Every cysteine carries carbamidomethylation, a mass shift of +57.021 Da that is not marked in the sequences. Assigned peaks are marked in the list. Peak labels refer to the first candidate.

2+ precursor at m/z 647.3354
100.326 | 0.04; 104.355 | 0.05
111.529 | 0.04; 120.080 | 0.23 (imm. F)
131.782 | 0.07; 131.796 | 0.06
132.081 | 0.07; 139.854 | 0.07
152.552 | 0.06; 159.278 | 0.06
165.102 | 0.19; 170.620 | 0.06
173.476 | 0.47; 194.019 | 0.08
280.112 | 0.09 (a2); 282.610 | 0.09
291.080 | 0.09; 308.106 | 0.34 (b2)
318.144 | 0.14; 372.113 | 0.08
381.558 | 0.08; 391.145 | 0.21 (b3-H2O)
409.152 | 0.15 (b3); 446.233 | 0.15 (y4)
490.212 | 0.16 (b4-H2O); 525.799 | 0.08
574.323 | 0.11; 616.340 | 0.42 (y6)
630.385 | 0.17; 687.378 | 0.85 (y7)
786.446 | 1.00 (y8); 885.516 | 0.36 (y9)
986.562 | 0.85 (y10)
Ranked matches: {"FCTVVAGLQGNK": "very high, 99%"}
Precursor error: +1.2 ppm | Explained intensity: 69% | Backbone bonds with an ion: 6 of 11 | Taxon: Schizosaccharomyces japonicus | Measured neutral mass: 1292.656 Da | Order taken from the database: F1-C2, G7-L8, Q9-K12

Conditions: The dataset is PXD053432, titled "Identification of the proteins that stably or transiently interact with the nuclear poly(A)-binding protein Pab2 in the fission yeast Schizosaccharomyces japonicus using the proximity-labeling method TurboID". Taxonomy: Schizosaccharomyces japonicus. The sample: material: vegetative cells; genotype: Pab2-TurboID fusion; treatment: bait: Pab2-TurboID proximity labeling; extract: streptavidin enrichment of biotinylated proteins. enzyme=trypsin. Precursors were fragmented using HCD; instrument: Orbitrap Fusion.